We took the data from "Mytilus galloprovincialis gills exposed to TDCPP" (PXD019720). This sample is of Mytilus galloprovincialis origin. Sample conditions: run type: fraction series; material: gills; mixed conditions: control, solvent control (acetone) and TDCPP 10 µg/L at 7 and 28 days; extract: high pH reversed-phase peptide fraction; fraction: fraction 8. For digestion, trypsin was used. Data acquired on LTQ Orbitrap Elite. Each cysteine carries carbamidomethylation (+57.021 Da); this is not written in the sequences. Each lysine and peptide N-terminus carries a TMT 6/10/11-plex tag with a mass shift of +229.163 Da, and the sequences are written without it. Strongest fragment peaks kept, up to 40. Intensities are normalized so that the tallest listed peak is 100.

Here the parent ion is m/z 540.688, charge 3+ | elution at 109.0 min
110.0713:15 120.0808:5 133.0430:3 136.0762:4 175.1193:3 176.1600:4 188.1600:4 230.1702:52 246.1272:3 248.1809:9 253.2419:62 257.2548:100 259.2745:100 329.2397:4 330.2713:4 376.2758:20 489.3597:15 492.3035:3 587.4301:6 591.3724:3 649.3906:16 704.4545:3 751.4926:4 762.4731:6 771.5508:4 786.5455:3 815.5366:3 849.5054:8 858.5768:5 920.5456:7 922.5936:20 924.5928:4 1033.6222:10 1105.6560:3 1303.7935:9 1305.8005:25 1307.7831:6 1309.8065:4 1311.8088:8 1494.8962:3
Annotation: 376.2758 is y1 +K, 489.3597 is y2 +L, 649.3906 is y3 +C, 762.4731 is y4 +L, 849.5054 is y5 +S, 920.5456 is y6 +A, 1033.6222 is y7 +I, 587.4301 is b1 +K, 771.5508 is b3 +IA, 858.5768 is b4 +S, 133.0430 is Imm-C(cam), 230.1702 is cleaved tag
Proposed sequence: KIASLCLK - firm
Mods: only the fixed ones
Calculated monoisotopic mass: 1619.0413 Da
Intensity explained: 27%
Bond coverage: 7 of 7
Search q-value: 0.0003
Precursor neutral mass: 1619.042 Da